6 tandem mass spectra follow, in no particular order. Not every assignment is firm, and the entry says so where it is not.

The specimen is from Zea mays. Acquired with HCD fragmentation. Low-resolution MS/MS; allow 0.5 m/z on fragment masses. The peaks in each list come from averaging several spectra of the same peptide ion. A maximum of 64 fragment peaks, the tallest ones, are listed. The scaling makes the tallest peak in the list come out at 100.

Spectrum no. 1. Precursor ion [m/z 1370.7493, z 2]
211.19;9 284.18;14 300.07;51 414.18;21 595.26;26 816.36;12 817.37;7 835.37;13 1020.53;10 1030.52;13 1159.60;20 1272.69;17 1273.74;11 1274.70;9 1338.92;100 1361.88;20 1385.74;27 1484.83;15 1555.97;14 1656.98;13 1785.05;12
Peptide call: ISGSLHM(+15.99)TIQTAVLIETLTALGAEVR
Reliability: 0.90
Fragment annotation:
- y8, 816.36
- y10, 1030.52
- y11, 1159.60
- y12, 1272.69
- y13, 1385.74
- y14, 1484.83
- y15, 1555.97
- y16, 1656.98
- y17, 1785.05
- b6, 595.26
- precursor-H2O²⁺, 1361.88
- y8 M+1, 817.37
- y12 M+1, 1273.74

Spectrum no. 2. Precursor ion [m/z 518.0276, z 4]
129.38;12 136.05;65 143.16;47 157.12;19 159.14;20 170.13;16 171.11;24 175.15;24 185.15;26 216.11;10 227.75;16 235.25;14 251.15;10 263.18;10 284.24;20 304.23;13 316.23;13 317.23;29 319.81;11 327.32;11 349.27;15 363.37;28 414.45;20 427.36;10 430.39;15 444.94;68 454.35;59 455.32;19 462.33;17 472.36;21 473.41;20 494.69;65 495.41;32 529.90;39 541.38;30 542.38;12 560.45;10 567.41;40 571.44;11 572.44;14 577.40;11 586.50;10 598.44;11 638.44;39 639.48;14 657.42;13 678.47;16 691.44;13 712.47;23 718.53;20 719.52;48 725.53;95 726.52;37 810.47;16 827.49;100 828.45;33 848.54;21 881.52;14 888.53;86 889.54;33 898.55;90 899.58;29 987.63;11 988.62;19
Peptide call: GIRVDGNDALAVYSAIHAAR
Reliability: 0.99
Fragment annotation:
- y1, 175.15
- y3, 317.23
- y3²⁺, 159.14
- y4, 454.35
- y4²⁺, 227.75
- y5, 567.41
- y5²⁺, 284.24
- y6, 638.44
- y6²⁺, 319.81
- y7, 725.53
- y7²⁺, 363.37
- y8, 888.53
- y8²⁺, 444.94
- y9, 987.63
- y10²⁺, 529.90
- y11²⁺, 586.50
- b2, 171.11
- b3, 327.32
- b5, 541.38
- b6, 598.44
- b7, 712.47
- b8, 827.49
- b8²⁺, 414.45
- b9, 898.55
- b8-NH3, 810.47
- b9-NH3, 881.52
- a2, 143.16
- Imm-Y, 136.05
- y4 M+1, 455.32
- b5 M+1, 542.38
- y6 M+1, 639.48
- y7 M+1, 726.52
- b8 M+1, 828.45
- y8 M+1, 889.54
- b9 M+1, 899.58

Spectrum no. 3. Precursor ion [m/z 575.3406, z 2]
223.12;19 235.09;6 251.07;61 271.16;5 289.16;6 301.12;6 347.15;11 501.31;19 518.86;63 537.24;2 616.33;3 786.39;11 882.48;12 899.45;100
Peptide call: IHNVADIVLR
Reliability: 0.60
Fragment annotation:
- y8, 899.45
- y9²⁺, 518.86
- b2, 251.07
- y2-NH3, 271.16
- y8-NH3, 882.48
- b3-H2O, 347.15
- a2, 223.12

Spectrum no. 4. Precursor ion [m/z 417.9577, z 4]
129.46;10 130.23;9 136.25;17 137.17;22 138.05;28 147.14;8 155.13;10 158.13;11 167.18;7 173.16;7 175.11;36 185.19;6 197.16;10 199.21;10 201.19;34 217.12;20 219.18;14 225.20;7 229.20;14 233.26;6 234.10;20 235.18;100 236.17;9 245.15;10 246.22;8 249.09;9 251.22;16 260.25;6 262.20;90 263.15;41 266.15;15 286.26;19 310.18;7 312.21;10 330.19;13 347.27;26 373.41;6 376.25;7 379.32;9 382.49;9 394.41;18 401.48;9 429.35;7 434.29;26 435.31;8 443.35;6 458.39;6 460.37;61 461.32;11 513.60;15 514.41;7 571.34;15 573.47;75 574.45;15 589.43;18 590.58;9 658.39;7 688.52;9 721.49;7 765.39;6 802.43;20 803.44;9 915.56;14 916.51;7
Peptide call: FDLLHQLGSSHGDSR
Reliability: 0.99
Fragment annotation:
- y1, 175.11
- y2, 262.20
- y4, 434.29
- y5, 571.34
- y5²⁺, 286.26
- y6, 658.39
- y7²⁺, 373.41
- y8, 802.43
- y9, 915.56
- y9²⁺, 458.39
- b3, 376.25
- y1-NH3, 158.13
- a2, 235.18
- b2-H2O or y2-NH3, 245.15
- y4 M+1, 435.31
- y8 M+1, 803.44
- y9 M+1, 916.51

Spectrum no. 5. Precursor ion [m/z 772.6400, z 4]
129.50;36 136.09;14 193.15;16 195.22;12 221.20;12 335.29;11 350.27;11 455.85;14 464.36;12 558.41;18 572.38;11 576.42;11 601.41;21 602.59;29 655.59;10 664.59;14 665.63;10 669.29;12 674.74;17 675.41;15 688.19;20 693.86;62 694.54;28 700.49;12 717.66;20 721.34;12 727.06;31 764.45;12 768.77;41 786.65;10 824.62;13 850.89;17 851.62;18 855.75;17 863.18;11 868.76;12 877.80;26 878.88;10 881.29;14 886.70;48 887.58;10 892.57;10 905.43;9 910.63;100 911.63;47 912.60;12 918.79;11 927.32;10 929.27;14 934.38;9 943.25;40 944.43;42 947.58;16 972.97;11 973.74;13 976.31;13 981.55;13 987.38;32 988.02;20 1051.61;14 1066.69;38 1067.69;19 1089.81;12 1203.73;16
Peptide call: KEEDEDRQLPSPFEALHGVPLVHESTK
Reliability: 0.99
Fragment annotation:
- y3, 335.29
- y4, 464.36
- y5, 601.41
- y6, 700.49
- y8, 910.63
- y8²⁺, 455.85
- y10, 1066.69
- y11, 1203.73
- y11²⁺, 602.59
- y13²⁺, 694.54
- y16²⁺, 881.29
- y18²⁺, 972.97
- y23³⁺, 863.18
- y25³⁺, 944.43
- y26³⁺, 987.38
- b2²⁺, 129.50
- b9²⁺, 572.38
- b11²⁺, 664.59
- b13²⁺, 786.65
- b14²⁺, 850.89
- b15²⁺, 886.70
- b16²⁺, 943.25
- b18³⁺, 693.86
- b19²⁺, 1089.81
- b19³⁺, 727.06
- b24³⁺, 918.79
- y8-H2O, 892.57
- y8 M+1, 911.63
- y10 M+1, 1067.69

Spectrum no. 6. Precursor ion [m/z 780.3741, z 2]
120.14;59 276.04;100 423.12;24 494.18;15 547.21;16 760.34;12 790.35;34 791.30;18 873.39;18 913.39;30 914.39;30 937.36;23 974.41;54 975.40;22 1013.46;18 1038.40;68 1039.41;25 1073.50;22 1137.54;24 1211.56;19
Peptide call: GFAFVTM(+15.99)ATAEEAAK
Reliability: 0.90
Fragment annotation:
- y5, 547.21
- y8, 790.35
- y9, 937.36
- y10, 1038.40
- y11, 1137.54
- b3, 276.04
- b4, 423.12
- b10, 1013.46
- a5, 494.18
- Imm-F, 120.14
- y8 M+1, 791.30
- y10 M+1, 1039.41